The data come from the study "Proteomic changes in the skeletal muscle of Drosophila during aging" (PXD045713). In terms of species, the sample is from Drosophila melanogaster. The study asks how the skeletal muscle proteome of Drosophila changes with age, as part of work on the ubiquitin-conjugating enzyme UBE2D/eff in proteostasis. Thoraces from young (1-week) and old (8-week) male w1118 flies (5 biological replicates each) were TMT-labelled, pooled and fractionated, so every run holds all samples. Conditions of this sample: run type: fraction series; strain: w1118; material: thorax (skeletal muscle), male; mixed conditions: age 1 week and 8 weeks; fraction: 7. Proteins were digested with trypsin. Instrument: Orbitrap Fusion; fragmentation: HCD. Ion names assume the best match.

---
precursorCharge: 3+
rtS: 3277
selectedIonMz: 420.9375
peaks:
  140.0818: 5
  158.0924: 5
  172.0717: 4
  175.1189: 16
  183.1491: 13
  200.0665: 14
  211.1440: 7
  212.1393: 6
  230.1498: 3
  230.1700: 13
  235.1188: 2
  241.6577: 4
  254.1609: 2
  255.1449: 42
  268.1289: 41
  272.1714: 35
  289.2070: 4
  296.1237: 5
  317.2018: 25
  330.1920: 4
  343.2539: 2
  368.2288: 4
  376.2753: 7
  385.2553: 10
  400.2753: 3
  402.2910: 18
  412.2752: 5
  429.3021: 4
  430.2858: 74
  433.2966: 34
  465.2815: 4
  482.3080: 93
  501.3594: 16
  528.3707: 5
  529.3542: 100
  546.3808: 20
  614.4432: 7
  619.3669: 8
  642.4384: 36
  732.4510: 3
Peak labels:
175.1189: y1
272.1714: y2
385.2553: y3
482.3080: y4
241.6577: y4++
619.3669: y5
732.4510: y6
317.2018: b1
430.2858: b2
529.3542: b3
642.4384: b4
158.0924: y1-NH3
254.1609: y2-H2O
255.1449: y2-NH3
368.2288: y3-NH3
465.2815: y4-NH3
412.2752: b2-H2O
289.2070: a1
402.2910: a2
501.3594: a3
614.4432: a4
183.1491: int PL-CO
211.1440: int PL
235.1188: int HP
230.1700: cleaved tag
Top hit: [TMT6plex]-SIVLHPLPR
Est. probability: 99%
PTMs: a TMT 6/10/11-plex tag on the N-terminus | Precursor mass error: -0.8 ppm | Explained intensity: 78% | Cleavages seen: 8 of 8